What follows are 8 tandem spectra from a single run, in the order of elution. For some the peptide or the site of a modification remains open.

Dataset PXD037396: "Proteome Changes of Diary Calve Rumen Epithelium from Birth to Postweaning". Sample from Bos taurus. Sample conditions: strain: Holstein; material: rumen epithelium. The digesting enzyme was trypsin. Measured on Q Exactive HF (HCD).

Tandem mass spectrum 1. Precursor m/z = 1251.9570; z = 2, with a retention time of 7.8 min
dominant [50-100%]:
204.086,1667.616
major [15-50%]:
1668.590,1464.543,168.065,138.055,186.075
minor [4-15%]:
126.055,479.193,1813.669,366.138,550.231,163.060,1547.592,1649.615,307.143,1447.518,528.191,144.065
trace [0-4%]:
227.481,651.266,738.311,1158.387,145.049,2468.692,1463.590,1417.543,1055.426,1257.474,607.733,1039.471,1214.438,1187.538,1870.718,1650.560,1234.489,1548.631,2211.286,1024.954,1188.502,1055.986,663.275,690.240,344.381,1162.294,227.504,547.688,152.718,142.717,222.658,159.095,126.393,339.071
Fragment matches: y2 at 307.143; y4 at 479.193; y5 at 550.231; y6 at 651.266; y7 at 738.311; y11 at 1214.438; y11 2+ at 607.733; b11 at 1158.387; ox HexNAc fragment at 138.055; ox HexNAc fragment at 144.065; ox HexNAc-2H2O at 168.065; ox HexNAc-H2O at 186.075; ox HexNAc at 204.086; ox HexHexNAc at 366.138; ox Hex2HexNAc at 528.191; Y0 at 1464.543; Y1 at 1667.616; Y1+Fuc at 1813.669; Y2 at 1870.718
ID: SYC(cam)SDN(HexNAc2Hex3Fuc1)STAGDC(cam)K
Probability correct: 90%
Modifications: carbamidomethylation on C3, an N-glycan of composition HexNAc2Hex3Fuc1 on N6 and carbamidomethylation on C12
Protein's organism: Bos taurus
Order taken from the database: S1-Y2, C3-N6, G10-D11, C12-K13

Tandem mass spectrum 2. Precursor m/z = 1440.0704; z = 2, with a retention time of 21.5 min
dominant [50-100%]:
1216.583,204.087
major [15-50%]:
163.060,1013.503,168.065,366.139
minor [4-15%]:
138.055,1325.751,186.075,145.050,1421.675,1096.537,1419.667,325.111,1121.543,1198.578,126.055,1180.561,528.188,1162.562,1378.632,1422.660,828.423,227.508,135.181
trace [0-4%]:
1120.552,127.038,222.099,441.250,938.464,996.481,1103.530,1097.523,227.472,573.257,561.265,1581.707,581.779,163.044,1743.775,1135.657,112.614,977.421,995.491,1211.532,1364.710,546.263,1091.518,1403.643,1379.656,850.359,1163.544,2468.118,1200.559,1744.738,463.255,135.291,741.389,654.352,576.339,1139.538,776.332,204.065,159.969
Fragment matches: y3 at 441.250; y5 at 654.352; y6 at 741.389; y7 at 828.423; b6 at 573.257; b8-NH3 at 850.359; ox HexNAc fragment at 138.055; ox HexNAc-2H2O at 168.065; ox HexNAc-H2O at 186.075; ox HexNAc at 204.087; ox HexHexNAc at 366.139; ox Hex2HexNAc at 528.188; Y0 at 1013.503; Y1 at 1216.583; Y2 at 1419.667; Y3 at 1581.707; Y4 at 1743.775
ID: N(HexNAc2Hex9)ASSNVFFK as its M+1 isotope
Probability correct: 90%
Modifications: an N-glycan of composition HexNAc2Hex9 on N1
Protein's organism: Bos taurus
Order taken from the database: N1-A2, N5-V6, F7-K9

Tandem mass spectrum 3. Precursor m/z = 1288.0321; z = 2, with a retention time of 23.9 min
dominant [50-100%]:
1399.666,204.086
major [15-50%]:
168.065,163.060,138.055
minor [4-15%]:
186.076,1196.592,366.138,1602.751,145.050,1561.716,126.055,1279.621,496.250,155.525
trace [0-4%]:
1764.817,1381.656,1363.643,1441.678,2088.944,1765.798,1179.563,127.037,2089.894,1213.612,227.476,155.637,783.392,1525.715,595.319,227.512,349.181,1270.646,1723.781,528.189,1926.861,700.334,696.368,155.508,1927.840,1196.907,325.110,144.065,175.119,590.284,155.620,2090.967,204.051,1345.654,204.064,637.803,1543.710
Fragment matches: y1 at 175.119; y3 at 349.181; y4 at 496.250; y5 at 595.319; y6 at 696.368; y7 at 783.392; ox HexNAc fragment at 138.055; ox HexNAc fragment at 144.065; ox HexNAc-2H2O at 168.065; ox HexNAc-H2O at 186.076; ox HexNAc at 204.086; ox HexHexNAc at 366.138; ox Hex2HexNAc at 528.189; Y1 2+ at 700.334; Y0 at 1196.592; Y1 at 1399.666; Y2 at 1602.751; Y3 at 1764.817; Y4 at 1926.861
ID: GELN(HexNAc2Hex6)STVFSSR
Probability correct: 90%
Modifications: an N-glycan of composition HexNAc2Hex6 on N4
Protein's organism: Bos taurus
Order taken from the database: G1-N4

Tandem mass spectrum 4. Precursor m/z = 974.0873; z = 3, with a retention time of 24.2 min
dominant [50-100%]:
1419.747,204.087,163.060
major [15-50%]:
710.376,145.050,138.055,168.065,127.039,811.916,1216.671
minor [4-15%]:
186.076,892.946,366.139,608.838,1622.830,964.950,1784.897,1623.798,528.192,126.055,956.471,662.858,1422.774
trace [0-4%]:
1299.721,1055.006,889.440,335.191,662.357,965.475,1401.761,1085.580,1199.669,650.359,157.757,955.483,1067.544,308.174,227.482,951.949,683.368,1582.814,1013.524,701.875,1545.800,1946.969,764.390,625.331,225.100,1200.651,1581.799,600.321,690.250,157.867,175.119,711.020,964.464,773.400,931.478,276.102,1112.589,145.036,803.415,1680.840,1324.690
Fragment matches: y3 at 335.191; b3 at 308.174; y10-H2O at 1085.580; ox HexNAc fragment at 138.055; ox HexNAc-2H2O at 168.065; ox HexNAc-H2O at 186.076; ox HexNAc at 204.087; ox HexHexNAc at 366.139; ox Hex2HexNAc at 528.192; Y0 2+ at 608.838; Y1 2+ at 710.376; Y2 2+ at 811.916; Y3 2+ at 892.946; Y5 2+ at 1055.006; Y0 at 1216.671; Y1 at 1419.747; Y2 at 1622.830; Y3 at 1784.897; Y4 at 1946.969
ID: LGHVN(HexNAc2Hex8)FTISTK as its M+1 isotope
Probability correct: 90%
Modifications: an N-glycan of composition HexNAc2Hex8 on N5
Protein's organism: Bos taurus
Order taken from the database: L1-H3, V4-I8, S9-K11

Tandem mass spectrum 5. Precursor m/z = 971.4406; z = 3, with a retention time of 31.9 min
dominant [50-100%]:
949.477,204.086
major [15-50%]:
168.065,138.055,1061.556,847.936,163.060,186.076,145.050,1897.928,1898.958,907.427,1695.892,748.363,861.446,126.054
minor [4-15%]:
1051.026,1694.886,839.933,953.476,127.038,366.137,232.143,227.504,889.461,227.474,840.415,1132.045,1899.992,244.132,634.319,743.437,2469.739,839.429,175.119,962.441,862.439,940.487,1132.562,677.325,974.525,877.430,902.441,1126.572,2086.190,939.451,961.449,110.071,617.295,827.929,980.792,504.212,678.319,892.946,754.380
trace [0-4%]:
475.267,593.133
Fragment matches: y1 at 175.119; y2 at 232.143; y4 at 475.267; y6 at 677.325; y7 at 748.363; y8 at 861.446; y9 at 974.525; y10 at 1061.556; b3 at 244.132; b6 at 634.319; b5-NH3 at 504.212; b6-NH3 at 617.295; ox HexNAc fragment at 138.055; ox HexNAc-2H2O at 168.065; ox HexNAc-H2O at 186.076; ox HexNAc at 204.086; ox HexHexNAc at 366.137; Y0 2+ at 847.936; Y1 2+ at 949.477; Y2 2+ at 1051.026; Y3 2+ at 1132.045; Y0 at 1694.886; Y1 at 1897.928; Y0 isotope at 1695.892
ID: SGVYN(HexNAc2Hex5)ISIIASDKDGR as its M+1 isotope
Probability correct: 90%
Modifications: an N-glycan of composition HexNAc2Hex5 on N5
Protein's organism: Bos taurus
Order taken from the database: S1-V3, Y4-I6, S11-D12, K13-D14

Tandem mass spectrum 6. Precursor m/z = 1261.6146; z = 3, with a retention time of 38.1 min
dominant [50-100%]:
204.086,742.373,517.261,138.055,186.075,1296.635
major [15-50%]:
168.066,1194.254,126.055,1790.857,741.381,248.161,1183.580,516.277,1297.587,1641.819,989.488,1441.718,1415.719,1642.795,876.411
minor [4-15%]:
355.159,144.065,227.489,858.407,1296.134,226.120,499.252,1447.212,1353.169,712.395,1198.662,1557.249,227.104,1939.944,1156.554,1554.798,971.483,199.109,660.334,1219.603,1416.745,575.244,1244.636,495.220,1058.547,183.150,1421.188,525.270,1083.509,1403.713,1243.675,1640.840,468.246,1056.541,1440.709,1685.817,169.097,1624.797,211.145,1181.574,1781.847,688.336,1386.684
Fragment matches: none made
ID: none found

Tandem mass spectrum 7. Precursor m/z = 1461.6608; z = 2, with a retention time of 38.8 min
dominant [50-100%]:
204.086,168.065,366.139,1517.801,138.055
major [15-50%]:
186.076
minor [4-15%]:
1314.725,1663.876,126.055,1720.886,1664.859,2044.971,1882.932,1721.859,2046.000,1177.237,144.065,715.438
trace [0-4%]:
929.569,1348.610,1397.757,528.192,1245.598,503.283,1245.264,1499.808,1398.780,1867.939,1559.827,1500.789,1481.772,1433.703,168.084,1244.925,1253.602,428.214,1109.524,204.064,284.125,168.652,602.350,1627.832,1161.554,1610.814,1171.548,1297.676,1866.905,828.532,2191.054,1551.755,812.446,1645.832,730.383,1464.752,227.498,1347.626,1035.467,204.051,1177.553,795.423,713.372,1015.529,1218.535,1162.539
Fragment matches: y4 at 503.283; y5 at 602.350; y6 at 715.438; y7 at 828.532; y8 at 929.569; b7 at 713.372; b8 at 812.446; b8-NH3 at 795.423; ox HexNAc fragment at 138.055; ox HexNAc fragment at 144.065; ox HexNAc-2H2O at 168.065; ox HexNAc-H2O at 186.076; ox HexNAc at 204.086; ox HexHexNAc at 366.139; ox Hex2HexNAc at 528.192; Y0 at 1314.725; Y1 at 1517.801; Y1+Fuc at 1663.876; Y2 at 1720.886; Y3 at 1882.932; Y4 at 2044.971
ID: GVN(HexNAc4Hex4Fuc1)DTLLVNELK as its M+1 isotope
Probability correct: 90%
Modifications: an N-glycan of composition HexNAc4Hex4Fuc1 on N3
Order taken from the database: G1-D4, N9-K12

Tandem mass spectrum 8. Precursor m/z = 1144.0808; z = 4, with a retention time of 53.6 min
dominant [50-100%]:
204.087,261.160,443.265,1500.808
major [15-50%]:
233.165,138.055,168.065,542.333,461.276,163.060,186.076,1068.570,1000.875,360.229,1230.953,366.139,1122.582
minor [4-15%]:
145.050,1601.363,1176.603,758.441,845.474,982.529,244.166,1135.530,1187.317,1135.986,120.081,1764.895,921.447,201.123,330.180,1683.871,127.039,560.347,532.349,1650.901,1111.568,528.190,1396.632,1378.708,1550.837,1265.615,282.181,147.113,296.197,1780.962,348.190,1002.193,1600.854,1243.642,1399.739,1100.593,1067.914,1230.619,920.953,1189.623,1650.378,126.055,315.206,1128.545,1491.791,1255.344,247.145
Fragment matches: none made
ID: none found